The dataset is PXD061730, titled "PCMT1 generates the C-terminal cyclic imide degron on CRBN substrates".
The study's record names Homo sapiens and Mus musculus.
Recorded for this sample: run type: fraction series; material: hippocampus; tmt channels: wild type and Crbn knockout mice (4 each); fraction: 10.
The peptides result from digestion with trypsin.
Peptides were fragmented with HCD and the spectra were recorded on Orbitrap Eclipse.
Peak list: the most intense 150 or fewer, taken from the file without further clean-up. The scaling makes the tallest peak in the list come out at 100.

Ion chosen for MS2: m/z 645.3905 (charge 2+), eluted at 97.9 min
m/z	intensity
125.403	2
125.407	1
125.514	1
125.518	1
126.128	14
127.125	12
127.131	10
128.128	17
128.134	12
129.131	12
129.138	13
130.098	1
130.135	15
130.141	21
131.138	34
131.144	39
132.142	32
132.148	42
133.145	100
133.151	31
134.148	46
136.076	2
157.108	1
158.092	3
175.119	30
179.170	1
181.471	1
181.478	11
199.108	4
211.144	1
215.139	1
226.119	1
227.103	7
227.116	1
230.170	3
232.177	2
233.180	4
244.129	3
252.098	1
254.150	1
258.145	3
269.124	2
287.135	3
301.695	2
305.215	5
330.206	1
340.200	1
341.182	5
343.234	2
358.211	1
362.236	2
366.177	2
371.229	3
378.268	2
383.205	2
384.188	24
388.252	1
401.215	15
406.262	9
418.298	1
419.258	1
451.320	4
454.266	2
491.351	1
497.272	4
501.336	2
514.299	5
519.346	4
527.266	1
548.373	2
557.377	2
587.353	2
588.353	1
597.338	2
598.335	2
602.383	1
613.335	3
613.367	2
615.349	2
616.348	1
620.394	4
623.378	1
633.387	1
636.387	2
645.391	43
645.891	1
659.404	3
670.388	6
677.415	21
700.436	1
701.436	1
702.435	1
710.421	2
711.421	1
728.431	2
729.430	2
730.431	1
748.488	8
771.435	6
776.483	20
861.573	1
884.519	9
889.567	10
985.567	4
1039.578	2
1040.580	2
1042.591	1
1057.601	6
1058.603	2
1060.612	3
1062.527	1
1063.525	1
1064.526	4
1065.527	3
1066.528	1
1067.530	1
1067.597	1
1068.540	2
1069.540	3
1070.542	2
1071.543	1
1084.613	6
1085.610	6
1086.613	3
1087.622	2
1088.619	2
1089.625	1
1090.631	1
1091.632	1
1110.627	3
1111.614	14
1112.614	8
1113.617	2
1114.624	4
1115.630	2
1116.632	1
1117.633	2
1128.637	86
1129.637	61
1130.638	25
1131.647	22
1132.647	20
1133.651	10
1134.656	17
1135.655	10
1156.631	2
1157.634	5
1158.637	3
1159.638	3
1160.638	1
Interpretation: (tmtpro)-TLTGVLPER
Match probability: 99%
Not ruled out: -
Monoisotopic mass: 1288.7675 Da
Explained intensity: 60%
Cleavages seen: 7 of 8
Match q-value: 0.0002
Neutral mass: 1288.766 Da
Order not shown by the fragments: P7-E8
Matched peaks:
175.119,y_1+
401.215,y_3+
514.299,y_4+
613.367,y_5+
670.388,y_6+
771.435,y_7+
884.519,y_8+
406.262,b_1+
519.346,b_2+
620.394,b_3+
677.415,b_4+
776.483,b_5+
889.567,b_6+
157.108,y_1-H2O+
158.092,y_1-NH3+
287.135,y_2-NH3+
383.205,y_3-H2O+
384.188,y_3-NH3+
497.272,y_4-NH3+
501.336,b_2-H2O+
602.383,b_3-H2O+
659.404,b_4-H2O+
378.268,a_1+
491.351,a_2+
748.488,a_5+
861.573,a_6+
636.387,p-H2O++
645.391,p++
258.145,TGV internal
371.229,LTGV internal
305.215,cleaved tag
126.128,reporter
127.125,reporter
127.131,reporter
128.128,reporter
128.134,reporter
129.131,reporter
129.138,reporter
130.135,reporter
130.141,reporter
131.138,reporter
131.144,reporter
132.142,reporter
132.148,reporter
133.145,reporter
133.151,reporter
134.148,reporter
645.891,p++ M+1